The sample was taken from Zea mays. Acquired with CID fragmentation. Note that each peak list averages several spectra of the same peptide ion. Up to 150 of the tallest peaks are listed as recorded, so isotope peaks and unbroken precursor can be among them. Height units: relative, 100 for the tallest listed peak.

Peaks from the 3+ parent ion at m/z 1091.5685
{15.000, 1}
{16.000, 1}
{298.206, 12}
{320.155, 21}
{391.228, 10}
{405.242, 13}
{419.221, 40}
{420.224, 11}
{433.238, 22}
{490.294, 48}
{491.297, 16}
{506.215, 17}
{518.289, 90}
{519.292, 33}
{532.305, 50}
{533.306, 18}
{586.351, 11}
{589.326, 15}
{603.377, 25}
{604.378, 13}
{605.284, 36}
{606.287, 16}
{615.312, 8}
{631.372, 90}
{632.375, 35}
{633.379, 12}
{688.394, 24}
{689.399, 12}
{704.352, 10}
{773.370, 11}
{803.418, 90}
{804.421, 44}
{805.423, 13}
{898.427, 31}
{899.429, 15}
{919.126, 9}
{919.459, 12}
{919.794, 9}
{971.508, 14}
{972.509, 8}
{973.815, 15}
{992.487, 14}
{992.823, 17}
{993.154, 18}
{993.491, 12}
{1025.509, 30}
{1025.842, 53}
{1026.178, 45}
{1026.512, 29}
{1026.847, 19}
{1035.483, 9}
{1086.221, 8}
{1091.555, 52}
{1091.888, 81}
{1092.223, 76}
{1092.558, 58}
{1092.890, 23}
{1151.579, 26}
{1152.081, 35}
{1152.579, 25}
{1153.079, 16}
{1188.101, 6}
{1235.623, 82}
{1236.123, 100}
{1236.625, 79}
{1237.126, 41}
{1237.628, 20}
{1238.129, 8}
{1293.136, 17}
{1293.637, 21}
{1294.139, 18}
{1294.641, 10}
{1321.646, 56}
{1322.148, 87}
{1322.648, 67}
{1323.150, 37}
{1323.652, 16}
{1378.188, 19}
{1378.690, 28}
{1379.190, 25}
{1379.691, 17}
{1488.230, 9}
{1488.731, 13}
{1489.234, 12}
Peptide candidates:
#1 VVVGYIGDPAPALTLVAAINSSEHPGESQQPR (prob. 0.90)
Monoisotopic mass: 3271.6837 Da; Matched intensity: 85%; Residues the ladder does not order: G4-Y5, P9-A10, P11-E23, P25-E27, S28-R32
What each peak is:
615.31	y5
898.43	y8
1035.48	y9
1151.58	y22++
1235.62	y24++
1293.14	y25++
1321.65	y26++
1378.19	y27++
1488.23	y29++
992.49	y29+++
1025.51	y30+++
298.21	b3
518.29	b5
631.37	b6
688.39	b7
803.42	b8
971.51	b10
490.29	a5
603.38	a6
1091.56	p+++
320.16	VGY internal
419.22	VVGY internal
433.24	VGYI internal
420.22	VVGY internal iso1
491.30	a5 iso1
519.29	b5 iso1
604.38	a6 iso1
632.38	b6 iso1
633.38	b6 iso2
689.40	b7 iso1
804.42	b8 iso1
805.42	b8 iso2
899.43	y8 iso1
972.51	b10 iso1
992.82	y29+++ iso1
993.15	y29+++ iso2
993.49	y29+++ iso3
1025.84	y30+++ iso1
1026.18	y30+++ iso2
1026.51	y30+++ iso3
1091.89	p+++ iso1
1092.22	p+++ iso2
1092.56	p+++ iso3
1152.08	y22++ iso1
1152.58	y22++ iso2
1153.08	y22++ iso3
1236.12	y24++ iso1
1236.63	y24++ iso2
1237.13	y24++ iso3
1293.64	y25++ iso1
1294.14	y25++ iso2
1294.64	y25++ iso3
1322.15	y26++ iso1
1322.65	y26++ iso2
1323.15	y26++ iso3
1378.69	y27++ iso1
1379.19	y27++ iso2
1379.69	y27++ iso3
1488.73	y29++ iso1
1489.23	y29++ iso2